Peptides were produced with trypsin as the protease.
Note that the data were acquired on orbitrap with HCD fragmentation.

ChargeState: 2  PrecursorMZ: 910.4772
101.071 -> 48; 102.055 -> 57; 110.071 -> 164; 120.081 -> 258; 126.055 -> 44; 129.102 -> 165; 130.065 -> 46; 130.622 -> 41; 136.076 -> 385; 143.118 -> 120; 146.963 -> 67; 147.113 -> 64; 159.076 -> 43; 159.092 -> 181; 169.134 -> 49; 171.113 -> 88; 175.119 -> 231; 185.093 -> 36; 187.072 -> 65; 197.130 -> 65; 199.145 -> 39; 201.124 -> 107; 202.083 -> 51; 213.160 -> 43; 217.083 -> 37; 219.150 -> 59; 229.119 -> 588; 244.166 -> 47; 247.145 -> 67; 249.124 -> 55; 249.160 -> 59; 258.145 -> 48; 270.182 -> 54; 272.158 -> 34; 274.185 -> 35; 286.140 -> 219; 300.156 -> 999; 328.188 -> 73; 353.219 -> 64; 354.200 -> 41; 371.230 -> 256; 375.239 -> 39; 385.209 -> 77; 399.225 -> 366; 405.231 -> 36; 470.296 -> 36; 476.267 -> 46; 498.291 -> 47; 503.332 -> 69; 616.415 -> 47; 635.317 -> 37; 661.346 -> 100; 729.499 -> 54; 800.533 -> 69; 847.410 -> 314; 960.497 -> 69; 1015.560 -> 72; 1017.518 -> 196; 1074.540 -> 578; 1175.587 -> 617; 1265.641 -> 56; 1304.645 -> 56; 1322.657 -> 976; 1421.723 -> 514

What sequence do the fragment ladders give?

The precursor's neutral mass is 1818.940 Da, given m/z 910.4772 and charge 2+.

The y series goes from the C-terminus, and its starting value is water plus a proton (19.018):
y1 175.119: +156.101 = R
y2 274.185: +99.066 = V
y3 405.231: +131.046 = M
y4 476.267: +71.036 = A
y6 661.346: +185.079 = a gap, perhaps A + N, or G + Q
y ion 847.410: +186.064 = a gap, perhaps W, or A + D, or E + G
y ion 960.497: +113.087 = L/I
y ion 1017.518: +57.021 = G
y ion 1074.540: +57.022 = G
y ion 1175.587: +101.047 = T
y ion 1322.657: +147.070 = F
y ion 1421.723: +99.066 = V
From the last y ion to the intact peptide (MH+): 398.22 = a stretch that the mass alone does not identify

b ladder, starting at 1.007 for a proton, read from the N-terminus:
b2 229.119: +228.112 = a gap, perhaps D + L/I, or E + V, or M + P
b3 300.156: +71.037 = A
b4 399.225: +99.069 = V
b5 498.291: +99.066 = V

The steps fix <gap 228.112>AVVFTGGL<gap 186.064><gap 185.079>AMVR, where a mass stands for residues that they leave open. Leu and Ile weigh the same, so both are written L.

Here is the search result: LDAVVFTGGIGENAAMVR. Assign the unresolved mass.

LD accounts for the 228.112 gap (calc. 228.111).
GE accounts for the 186.064 gap (calc. 186.064).
NA accounts for the 185.079 gap (calc. 185.080).
Total: 1818.930 Da calculated, 1818.940 Da from the precursor.

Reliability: 99%
Peak assignments: 102.055 immonium E; 120.081 immonium F; 143.118 internal-AV-CO; 159.076 internal-TG; 171.113 internal-AV; 175.119 y1; 187.072 internal-DA; 199.145 internal-VV; 201.124 a2; 219.150 internal-VF-CO; 229.119 b2; 247.145 internal-VF; 249.124 internal-FT; 270.182 internal-AVV; 272.158 a3; 274.185 y2; 286.140 internal-DAV; 300.156 b3; 371.230 a4; 385.209 internal-DAVV; 399.225 b4; 405.231 y3; 470.296 a5; 476.267 y4; 498.291 b5; 661.346 y6; 847.410 y8; 960.497 y9; 1017.518 y10; 1074.540 y11; 1175.587 y12; 1304.645 y13-H2O; 1322.657 y13; 1421.723 y14